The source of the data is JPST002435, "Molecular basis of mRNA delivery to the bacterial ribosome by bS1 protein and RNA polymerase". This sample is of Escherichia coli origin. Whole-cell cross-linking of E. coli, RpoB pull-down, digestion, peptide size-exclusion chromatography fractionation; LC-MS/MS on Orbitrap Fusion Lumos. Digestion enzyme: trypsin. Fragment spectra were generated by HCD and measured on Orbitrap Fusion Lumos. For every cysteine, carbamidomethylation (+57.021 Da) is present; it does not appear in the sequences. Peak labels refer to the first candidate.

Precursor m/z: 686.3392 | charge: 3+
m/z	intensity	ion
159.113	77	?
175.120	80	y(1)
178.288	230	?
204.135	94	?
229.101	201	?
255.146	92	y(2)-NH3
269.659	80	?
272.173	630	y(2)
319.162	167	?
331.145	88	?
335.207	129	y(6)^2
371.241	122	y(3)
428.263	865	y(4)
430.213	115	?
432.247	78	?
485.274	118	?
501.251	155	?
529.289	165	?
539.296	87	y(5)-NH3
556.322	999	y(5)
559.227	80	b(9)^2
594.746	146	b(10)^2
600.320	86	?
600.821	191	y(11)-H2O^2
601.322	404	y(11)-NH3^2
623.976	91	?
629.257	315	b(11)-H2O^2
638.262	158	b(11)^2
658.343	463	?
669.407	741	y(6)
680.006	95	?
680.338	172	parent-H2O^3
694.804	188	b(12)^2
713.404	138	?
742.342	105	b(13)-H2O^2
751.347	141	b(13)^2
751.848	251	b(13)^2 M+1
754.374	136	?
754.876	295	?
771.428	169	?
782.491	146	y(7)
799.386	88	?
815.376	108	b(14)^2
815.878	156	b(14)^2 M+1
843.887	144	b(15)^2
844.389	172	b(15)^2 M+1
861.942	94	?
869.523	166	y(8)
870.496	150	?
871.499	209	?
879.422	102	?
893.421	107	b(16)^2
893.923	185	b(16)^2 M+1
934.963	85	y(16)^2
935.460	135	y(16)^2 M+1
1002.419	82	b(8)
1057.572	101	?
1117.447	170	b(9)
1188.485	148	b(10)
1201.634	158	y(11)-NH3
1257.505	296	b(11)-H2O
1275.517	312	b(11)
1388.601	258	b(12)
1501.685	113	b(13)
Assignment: STDYRDTYDASLLQGVPR
Reliability: 0.99
Lower-ranked matches: none
PTMs: none
Mass error: +4.7 ppm
Source protein: NADPH-dependent 7-cyano-7-deazaguanine reductase (queF, Q8X6S9)
Protein's organism: Escherichia coli
Measured neutral mass: 2055.996 Da
Residues the ladder does not order: S1-T2, D3-Y8